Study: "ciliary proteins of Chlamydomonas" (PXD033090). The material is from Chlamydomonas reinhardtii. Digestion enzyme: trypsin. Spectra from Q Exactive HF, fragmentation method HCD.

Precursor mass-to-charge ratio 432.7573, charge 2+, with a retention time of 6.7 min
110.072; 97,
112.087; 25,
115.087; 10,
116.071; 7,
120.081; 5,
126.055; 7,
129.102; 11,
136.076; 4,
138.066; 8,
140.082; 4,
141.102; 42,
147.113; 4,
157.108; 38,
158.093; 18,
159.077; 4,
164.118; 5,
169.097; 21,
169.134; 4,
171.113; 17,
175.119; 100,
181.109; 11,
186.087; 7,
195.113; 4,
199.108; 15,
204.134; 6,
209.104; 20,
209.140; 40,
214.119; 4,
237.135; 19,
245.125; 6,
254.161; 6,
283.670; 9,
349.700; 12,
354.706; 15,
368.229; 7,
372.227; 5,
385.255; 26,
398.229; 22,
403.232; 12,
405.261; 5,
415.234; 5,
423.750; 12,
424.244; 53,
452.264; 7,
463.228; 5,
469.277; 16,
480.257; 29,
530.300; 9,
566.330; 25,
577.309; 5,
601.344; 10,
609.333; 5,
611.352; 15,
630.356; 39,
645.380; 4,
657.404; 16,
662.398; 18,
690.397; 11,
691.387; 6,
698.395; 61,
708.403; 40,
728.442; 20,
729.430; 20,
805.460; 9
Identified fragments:
y1 +R 175.119
y3 +PL 385.255
y5 +PE 611.352
y6 +P 708.403
y6^2 354.706
b2 +RP 254.161
b4 +PE 480.257
b5 +P 577.309
b6 +L 690.397
y1-H2O 157.108
y1-NH3 158.093
y3-NH3 368.229
b2-NH3 237.135
b4-NH3 463.228
a4 452.264
a6 662.398
precursor-H2O^2 423.750
precursor-NH3^2 424.244
Imm-R-NH3 112.087
Shortlist: {"RPPEPLR": "99%"}
Theoretical neutral mass: 863.4977 Da
Explained intensity: 40%
Backbone bonds with an ion: 5 of 6
Protein: Uncharacterized protein (CHLRE_07g350350v5, A8IU61)
Species: Chlamydomonas reinhardtii
Neutral mass: 863.500 Da
Order not shown by the fragments: P3-E4